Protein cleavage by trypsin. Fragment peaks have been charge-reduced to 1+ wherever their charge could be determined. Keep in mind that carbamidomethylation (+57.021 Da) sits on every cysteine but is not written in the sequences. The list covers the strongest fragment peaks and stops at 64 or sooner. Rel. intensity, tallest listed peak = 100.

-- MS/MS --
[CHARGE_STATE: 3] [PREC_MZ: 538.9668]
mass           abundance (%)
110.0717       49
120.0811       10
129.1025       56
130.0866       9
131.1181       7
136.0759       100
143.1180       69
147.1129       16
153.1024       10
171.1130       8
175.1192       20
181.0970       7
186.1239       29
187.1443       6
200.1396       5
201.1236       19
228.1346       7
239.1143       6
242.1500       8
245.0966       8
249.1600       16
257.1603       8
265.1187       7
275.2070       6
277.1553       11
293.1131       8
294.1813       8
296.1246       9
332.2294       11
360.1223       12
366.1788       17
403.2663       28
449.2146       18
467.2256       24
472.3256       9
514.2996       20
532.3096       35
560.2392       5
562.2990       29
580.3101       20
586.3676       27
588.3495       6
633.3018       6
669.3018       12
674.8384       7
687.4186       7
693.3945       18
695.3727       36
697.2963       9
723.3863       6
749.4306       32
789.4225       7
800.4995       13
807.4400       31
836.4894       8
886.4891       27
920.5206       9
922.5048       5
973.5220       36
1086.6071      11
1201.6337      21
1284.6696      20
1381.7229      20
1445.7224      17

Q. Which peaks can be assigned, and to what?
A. 147.11 y_1 +K, 275.21 y_2 +K, 332.23 y_3 +G, 403.27 y_4 +A, 532.31 y_5 +E, 695.37 y_6 +Y, 922.50 y_8 +NL, 366.18 b_3 +DIH, 467.23 b_4 +T, 580.31 b_5 +I, 693.39 b_6 +L, 807.44 b_7 +N, 920.52 b_8 +L, 129.10 y_1-H2O, 130.09 y_1-NH3, 514.30 y_5-H2O, 449.21 b_4-H2O, 562.30 b_5-H2O, 789.42 b_7-H2O, 201.12 a_2, 186.12 int GK, 200.14 int LN-CO, 228.13 int LN, 239.11 int HT, 249.16 int LY-CO, 257.16 int AGK, 265.12 int YE-CO, 277.16 int LY, 293.11 int YE, 110.07 H immonium, 136.08 Y immonium

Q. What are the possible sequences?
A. DIHTILNLYEAGKK, 99%

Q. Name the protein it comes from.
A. Tryptophan--tRNA ligase, cytoplasmic (LOC118275475, A0A9R0EPW0, Spodoptera frugiperda), residues 75 to 88; number of other genes with the same peptide: 1.

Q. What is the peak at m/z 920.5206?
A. At m/z 920.5206: b_8, corresponding to the first 8 residues (DIHTILNL), charge 1+.